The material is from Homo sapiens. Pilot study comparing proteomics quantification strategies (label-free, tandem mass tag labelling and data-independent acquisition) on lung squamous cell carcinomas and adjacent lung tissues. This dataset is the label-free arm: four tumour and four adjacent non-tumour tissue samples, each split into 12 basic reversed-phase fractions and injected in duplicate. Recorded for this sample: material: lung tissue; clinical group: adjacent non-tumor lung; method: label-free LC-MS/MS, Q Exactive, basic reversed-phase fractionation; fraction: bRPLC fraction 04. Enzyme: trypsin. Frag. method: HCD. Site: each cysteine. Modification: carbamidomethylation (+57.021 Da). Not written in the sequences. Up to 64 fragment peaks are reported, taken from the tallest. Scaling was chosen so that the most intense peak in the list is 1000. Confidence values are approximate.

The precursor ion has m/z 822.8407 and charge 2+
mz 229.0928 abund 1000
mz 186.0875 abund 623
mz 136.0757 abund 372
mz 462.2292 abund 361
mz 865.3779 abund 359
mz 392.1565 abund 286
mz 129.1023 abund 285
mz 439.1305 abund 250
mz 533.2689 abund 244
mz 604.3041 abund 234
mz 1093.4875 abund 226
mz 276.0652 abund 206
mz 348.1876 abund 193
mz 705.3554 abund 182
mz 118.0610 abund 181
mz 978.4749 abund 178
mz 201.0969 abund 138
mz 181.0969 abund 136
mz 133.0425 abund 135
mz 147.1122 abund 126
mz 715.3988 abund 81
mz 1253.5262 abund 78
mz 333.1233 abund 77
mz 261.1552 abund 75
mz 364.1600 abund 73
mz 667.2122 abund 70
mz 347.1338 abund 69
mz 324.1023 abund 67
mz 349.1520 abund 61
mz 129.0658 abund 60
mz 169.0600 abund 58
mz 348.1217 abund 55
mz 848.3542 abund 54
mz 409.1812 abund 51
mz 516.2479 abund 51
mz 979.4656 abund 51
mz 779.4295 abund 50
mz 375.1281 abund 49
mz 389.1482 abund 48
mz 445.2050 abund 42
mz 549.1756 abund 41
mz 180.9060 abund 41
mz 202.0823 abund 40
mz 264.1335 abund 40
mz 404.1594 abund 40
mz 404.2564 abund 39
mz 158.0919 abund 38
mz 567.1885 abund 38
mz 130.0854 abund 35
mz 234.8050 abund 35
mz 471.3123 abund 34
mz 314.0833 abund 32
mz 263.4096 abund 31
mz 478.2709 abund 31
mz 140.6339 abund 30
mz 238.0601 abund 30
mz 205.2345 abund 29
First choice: (carb)-GQYCDICTAANSNK, confident, 99%
Modifications: carbamylation on the N-terminus; Bond coverage: 12 of 13; Source protein: Laminin subunit alpha-5 (LAMA5, O15230)
Peaks accounted for: 147.1122 [y1], 261.1552 [y2], 348.1876 [y3], 462.2292 [y4], 533.2689 [y5], 604.3041 [y6], 705.3554 [y7], 865.3779 [y8], 978.4749 [y9], 1093.4875 [y10], 1253.5262 [y11], 229.0928 [b2], 392.1565 [b3], 667.2122 [b5], 129.1023 [y1-H2O], 130.0854 [y1-NH3], 445.2050 [y4-NH3], 516.2479 [y5-NH3], 848.3542 [y8-NH3], 375.1281 [b3-NH3], 201.0969 [a2], 364.1600 [a3], 158.0919 [AN-CO internal], 186.0875 [AN internal], 202.0823 [NS internal], 276.0652 [CD internal], 324.1023 [YC internal], 333.1233 [CTA internal], 389.1482 [CDI internal], 404.1594 [CTAA internal], 439.1305 [YCD internal], 549.1756 [CDIC internal], 567.1885 [QYCD internal], 133.0425 [C(cam) immonium], 136.0757 [Y immonium]